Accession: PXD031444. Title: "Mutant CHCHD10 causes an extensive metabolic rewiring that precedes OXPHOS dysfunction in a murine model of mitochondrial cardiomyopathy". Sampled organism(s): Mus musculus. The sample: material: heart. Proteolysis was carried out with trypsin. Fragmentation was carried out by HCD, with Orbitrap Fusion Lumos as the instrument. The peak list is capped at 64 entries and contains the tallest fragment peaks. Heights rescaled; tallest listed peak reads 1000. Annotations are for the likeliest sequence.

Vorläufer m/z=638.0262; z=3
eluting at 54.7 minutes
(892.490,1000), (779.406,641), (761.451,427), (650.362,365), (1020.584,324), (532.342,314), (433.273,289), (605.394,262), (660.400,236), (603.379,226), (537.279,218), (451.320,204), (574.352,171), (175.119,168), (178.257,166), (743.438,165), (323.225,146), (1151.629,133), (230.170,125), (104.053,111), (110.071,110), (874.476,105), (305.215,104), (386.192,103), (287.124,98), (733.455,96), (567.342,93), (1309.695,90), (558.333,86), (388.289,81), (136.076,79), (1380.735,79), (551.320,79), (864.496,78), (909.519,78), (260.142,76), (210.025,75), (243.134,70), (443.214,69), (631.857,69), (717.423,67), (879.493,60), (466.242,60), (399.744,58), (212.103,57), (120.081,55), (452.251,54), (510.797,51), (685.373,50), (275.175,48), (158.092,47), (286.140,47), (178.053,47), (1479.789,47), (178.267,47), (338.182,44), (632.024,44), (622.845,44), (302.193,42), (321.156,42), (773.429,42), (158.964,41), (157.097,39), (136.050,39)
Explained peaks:
| m/z | ion |
|---|---|
| 175.119 | y1 |
| 338.182 | y2 |
| 466.242 | y3 |
| 537.279 | y4 |
| 650.362 | y5 |
| 779.406 | y6 |
| 892.490 | y7 |
| 1020.584 | b7 |
| 510.797 | b7 2+ |
| 567.342 | b8 2+ |
| 631.857 | b9 2+ |
| 158.092 | y1-NH3 |
| 321.156 | y2-NH3 |
| 874.476 | y7-H2O |
| 558.333 | b8-H2O 2+ |
| 632.024 | prec-H2O 3+ |
| 243.134 | int. LE |
| 104.053 | imm(M) |
| 136.076 | imm(Y) |
| 305.215 | intact tag |
Best match: QVAGTMK(+304.21)LELAQYR, very strong, 99%
Mass error: -0.3 ppm
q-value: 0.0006
Neutral mass: 1911.057 Da
Stretches of unproven order: Q1-K7